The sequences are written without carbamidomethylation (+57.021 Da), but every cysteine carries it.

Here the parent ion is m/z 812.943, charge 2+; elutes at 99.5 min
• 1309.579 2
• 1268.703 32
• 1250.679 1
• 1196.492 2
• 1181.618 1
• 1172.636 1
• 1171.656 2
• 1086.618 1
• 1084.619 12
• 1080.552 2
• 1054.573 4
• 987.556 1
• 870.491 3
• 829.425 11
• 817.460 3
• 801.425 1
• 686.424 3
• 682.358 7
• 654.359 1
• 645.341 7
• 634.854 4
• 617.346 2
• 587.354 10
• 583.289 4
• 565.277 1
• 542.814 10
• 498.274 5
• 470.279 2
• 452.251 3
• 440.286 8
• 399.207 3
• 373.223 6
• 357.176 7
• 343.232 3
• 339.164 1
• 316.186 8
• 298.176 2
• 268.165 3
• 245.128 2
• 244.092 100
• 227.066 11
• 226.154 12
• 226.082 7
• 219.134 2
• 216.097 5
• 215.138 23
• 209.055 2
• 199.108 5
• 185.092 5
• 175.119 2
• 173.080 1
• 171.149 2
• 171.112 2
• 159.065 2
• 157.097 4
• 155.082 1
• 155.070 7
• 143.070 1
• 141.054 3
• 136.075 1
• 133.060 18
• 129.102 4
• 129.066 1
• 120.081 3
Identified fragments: 120.08 imm F, 155.08 int(PG), 157.10 int(PS-CO), 171.11 int(GL), 185.09 int(PS), 215.14 y2, 216.10 a2, 226.08 b2-H2O, 226.15 int(PK), 227.07 b2-NH3, 244.09 b2, 245.13 int(FP), 268.17 int(PGL), 298.18 int(IPS), 339.16 b3-H2O, 343.23 y3, 357.18 b3, 373.22 int(FPK), 399.21 int(PGLM), 440.29 y4, 452.25 int(PSPGL), 498.27 int(PGLMV), 542.81 y10^2, 583.29 int(PSPGLM), 587.35 y5, 634.85 y12^2, 645.34 int(PGLMVF), 686.42 y6, 817.46 y7, 1084.62 y10, 1171.66 y11, 1268.70 y12
Ranked matches:
1. DQIPSPGLMVFPKPV | 99%
Mods: none
Chemical formula: C76H121N17O20S
Bonds covered: 10 of 14
From protein: Sodium/potassium-transporting ATPase subunit beta-3 (ATP1B3, P54709)
Position in protein: 74-88
Residues whose order the peaks leave open: D1-Q2, P6-L8, P14-V15

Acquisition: Species: Homo sapiens. Sample conditions: material: ejaculated spermatozoa. Fragmentation type: HCD.